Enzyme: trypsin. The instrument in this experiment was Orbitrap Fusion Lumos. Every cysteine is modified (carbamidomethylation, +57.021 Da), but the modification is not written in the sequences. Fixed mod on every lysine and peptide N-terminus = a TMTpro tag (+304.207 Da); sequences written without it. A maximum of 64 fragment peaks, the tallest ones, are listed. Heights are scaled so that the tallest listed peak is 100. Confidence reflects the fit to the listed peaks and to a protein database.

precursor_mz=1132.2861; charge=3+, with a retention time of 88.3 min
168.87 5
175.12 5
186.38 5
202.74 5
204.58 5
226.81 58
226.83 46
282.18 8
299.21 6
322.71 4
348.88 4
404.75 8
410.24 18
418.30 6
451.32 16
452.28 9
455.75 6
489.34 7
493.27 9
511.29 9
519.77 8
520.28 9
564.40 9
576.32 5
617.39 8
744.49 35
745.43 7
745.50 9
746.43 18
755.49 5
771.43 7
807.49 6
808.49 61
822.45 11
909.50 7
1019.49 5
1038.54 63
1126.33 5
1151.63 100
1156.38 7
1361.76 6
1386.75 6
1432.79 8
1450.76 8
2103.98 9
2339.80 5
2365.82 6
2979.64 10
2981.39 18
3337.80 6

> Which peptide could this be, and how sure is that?
- LAQEYEIPLAQTVAIGDGANDLPM[Oxidation]IK [almost certain, 99%]

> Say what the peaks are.
* 282.18 = int(PLA)
* 404.75 = y4++
* 410.24 = int(PLAQ)
* 418.30 = b1+
* 451.32 = y1+
* 489.34 = b2+
* 511.29 = int(PLAQT)
* 564.40 = y2+
* 617.39 = b3+
* 744.49 = y4-CH4SO+
* 746.43 = b4+
* 808.49 = y4+
* 909.50 = b5+
* 1038.54 = b6+
* 1151.63 = b7+
* 1361.76 = b9+
* 1386.75 = y11-CH4SO+
* 1432.79 = b10+
* 1450.76 = y11+

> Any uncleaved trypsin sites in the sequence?
Missed cleavages: none.

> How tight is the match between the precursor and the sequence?
m/z (calc) = 1132.2856; error = +0.4 ppm.